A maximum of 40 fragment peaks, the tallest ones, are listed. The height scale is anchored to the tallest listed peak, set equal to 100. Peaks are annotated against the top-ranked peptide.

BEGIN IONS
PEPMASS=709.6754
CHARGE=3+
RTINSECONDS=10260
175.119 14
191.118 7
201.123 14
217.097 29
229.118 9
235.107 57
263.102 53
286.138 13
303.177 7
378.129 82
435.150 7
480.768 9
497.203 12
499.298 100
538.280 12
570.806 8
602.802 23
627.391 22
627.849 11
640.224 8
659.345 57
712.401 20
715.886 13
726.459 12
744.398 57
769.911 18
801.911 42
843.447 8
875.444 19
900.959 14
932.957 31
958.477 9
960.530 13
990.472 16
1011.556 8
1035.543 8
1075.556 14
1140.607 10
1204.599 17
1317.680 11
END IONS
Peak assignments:
y1 +R: 175.119
y2 +Q: 303.177
y4 +PV: 499.298
y5 +K: 627.391
y10: 1204.599
y10^2+: 602.802
y11 +L: 1317.680
y11^2+: 659.345
y12^2+ +L: 715.886
y13^2+ +G: 744.398
y14^2+ +D: 801.911
y15^2+ +F: 875.444
y16^2+ +D: 932.957
y17^2+ +D: 990.472
b2 +FD: 263.102
b3 +D: 378.129
b5 +FD: 640.224
y10-CH4SO: 1140.607
y10-CH4SO^2+: 570.806
y13-CH4SO^2+: 712.401
y14-CH4SO^2+: 769.911
y15-CH4SO^2+: 843.447
y16-CH4SO^2+: 900.959
y17-CH4SO^2+: 958.477
a2: 235.107
LD-CO internal: 201.123
LD internal: 229.118
DGL internal: 286.138
DFDG internal: 435.150
Best hit: FDDFDGLLDDSM[Oxidation]IKPVQR
Reliability: confident, 99%
Formula: C93H143N23O32S; Calculated mass: 2125.9990 Da; Matched intensity: 85%; Backbone bonds with an ion: 12 of 17; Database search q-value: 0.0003; Residues whose order the peaks leave open: D9-I13, P15-V16

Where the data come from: Proteolysis was carried out with trypsin. Note that the data were acquired on Q Exactive with HCD fragmentation.